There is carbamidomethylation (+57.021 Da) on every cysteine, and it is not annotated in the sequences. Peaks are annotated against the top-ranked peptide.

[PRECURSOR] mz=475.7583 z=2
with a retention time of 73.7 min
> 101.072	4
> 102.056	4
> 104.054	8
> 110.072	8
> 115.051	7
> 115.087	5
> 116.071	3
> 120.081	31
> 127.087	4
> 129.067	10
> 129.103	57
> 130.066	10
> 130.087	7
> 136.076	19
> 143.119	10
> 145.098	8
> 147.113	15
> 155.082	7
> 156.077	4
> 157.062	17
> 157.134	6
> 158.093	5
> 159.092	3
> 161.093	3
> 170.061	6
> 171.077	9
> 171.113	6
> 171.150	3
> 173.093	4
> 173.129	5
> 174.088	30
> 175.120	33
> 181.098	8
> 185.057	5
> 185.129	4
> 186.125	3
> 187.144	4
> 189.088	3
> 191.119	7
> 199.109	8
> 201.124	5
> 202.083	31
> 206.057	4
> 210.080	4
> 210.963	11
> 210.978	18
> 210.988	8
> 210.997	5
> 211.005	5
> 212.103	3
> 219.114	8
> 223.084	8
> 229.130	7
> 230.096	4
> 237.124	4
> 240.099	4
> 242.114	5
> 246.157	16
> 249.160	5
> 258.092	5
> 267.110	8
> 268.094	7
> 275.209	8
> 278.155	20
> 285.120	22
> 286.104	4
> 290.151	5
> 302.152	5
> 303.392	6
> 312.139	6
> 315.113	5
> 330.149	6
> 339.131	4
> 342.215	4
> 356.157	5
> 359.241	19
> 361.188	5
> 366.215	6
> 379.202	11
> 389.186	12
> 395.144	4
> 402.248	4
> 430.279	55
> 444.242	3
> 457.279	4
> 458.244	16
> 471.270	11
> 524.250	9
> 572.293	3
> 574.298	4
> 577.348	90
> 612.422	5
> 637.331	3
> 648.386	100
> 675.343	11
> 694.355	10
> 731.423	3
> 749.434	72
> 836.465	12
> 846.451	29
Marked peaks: immonium F (120.081) | int(TA-CO) (145.098) | int(TA-H2O) (155.082) | int(AI-CO) (157.134) | y1-NH3 (158.093) | int(ST-CO) (161.093) | int(ST-H2O) (171.077) | int(TA) (173.093) | a2 (174.088) | y1 (175.120) | b2-NH3 (185.057) | int(AI) (185.129) | int(ST) (189.088) | int(AF-CO) (191.119) | b2 (202.083) | int(AF) (219.114) | y2-NH3 (229.130) | y2 (246.157) | b3-H2O (285.120) | b3-NH3 (286.104) | int(AFA) (290.151) | y3-NH3 (342.215) | b4-H2O (356.157) | y3 (359.241) | y7-H2O^2 (366.215) | y4 (430.279) | y5 (577.348) | y6 (648.386) | y7-H2O (731.423) | y7 (749.434) | y8 (836.465)
Ranking:
1. NSTAFAIAR, probability 99%
PTMs: none | Chemical formula: C41H67N13O13 | Theoretical neutral mass: 949.4981 Da | Mass error: +4.1 ppm | Share of listed intensity explained: 52% | Bonds covered: 8 of 8 | Protein: AT02348p (UQCR-C2, Q9VV75) | Position in protein: 87-95 | Organism: Drosophila melanogaster | Precursor neutral mass: 949.502 Da | Peptide ends: one end was not made by the enzyme | Order taken from the database: none

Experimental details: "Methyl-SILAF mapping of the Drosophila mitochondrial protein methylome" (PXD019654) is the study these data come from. This sample is of Drosophila melanogaster origin. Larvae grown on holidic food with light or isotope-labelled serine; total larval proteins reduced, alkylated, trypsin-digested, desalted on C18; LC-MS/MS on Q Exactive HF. Digestion protease: trypsin. Frag. method: HCD.